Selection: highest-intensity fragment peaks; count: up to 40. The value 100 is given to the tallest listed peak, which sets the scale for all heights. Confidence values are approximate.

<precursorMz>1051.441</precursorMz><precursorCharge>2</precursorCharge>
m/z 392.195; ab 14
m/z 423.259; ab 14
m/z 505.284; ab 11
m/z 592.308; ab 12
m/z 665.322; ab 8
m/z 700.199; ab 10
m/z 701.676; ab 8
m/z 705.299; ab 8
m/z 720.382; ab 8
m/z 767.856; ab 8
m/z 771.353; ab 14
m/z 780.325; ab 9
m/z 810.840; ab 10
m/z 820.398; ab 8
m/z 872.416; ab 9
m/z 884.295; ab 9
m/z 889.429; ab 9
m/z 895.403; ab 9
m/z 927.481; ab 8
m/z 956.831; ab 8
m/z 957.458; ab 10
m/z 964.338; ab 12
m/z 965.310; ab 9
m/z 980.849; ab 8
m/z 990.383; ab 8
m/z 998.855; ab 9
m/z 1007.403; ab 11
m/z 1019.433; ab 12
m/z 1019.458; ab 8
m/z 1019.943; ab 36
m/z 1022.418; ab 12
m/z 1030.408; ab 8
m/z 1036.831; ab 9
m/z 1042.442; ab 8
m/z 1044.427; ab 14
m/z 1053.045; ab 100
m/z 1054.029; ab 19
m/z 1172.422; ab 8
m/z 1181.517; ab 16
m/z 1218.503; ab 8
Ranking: {"[Acetyl]-M[Oxidation]ENEPDHENVEQSLC[Propionamide]AK": "90%"}
Bonds covered: 4 of 16
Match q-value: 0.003
Taxon: Homo sapiens
Interpreted peaks:
m/z 392.195; ab 14; id y3
m/z 423.259; ab 14; id ?
m/z 505.284; ab 11; id y4
m/z 592.308; ab 12; id y5
m/z 665.322; ab 8; id ?
m/z 700.199; ab 10; id ?
m/z 701.676; ab 8; id ?
m/z 705.299; ab 8; id ?
m/z 720.382; ab 8; id y6
m/z 767.856; ab 8; id ?
m/z 771.353; ab 14; id ?
m/z 780.325; ab 9; id ?
m/z 810.840; ab 10; id ?
m/z 820.398; ab 8; id ?
m/z 872.416; ab 9; id ?
m/z 884.295; ab 9; id ?
m/z 889.429; ab 9; id ?
m/z 895.403; ab 9; id ?
m/z 927.481; ab 8; id ?
m/z 956.831; ab 8; id ?
m/z 957.458; ab 10; id ?
m/z 964.338; ab 12; id ?
m/z 965.310; ab 9; id ?
m/z 980.849; ab 8; id ?
m/z 990.383; ab 8; id ?
m/z 998.855; ab 9; id ?
m/z 1007.403; ab 11; id ?
m/z 1019.433; ab 12; id ?
m/z 1019.458; ab 8; id ?
m/z 1019.943; ab 36; id ?
m/z 1022.418; ab 12; id ?
m/z 1030.408; ab 8; id ?
m/z 1036.831; ab 9; id ?
m/z 1042.442; ab 8; id prec-H2O²⁺
m/z 1044.427; ab 14; id ?
m/z 1053.045; ab 100; id ?
m/z 1054.029; ab 19; id ?
m/z 1172.422; ab 8; id ?
m/z 1181.517; ab 16; id ?
m/z 1218.503; ab 8; id ?

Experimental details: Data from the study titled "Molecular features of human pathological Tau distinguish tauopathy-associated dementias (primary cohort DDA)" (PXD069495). The sample material stems from Homo sapiens. Recorded for this sample: material: cerebral cortex; clinical group: chronic traumatic encephalopathy; extract: sarkosyl-insoluble fraction. Digestion was done with trypsin. The spectra were recorded on timsTOF Pro.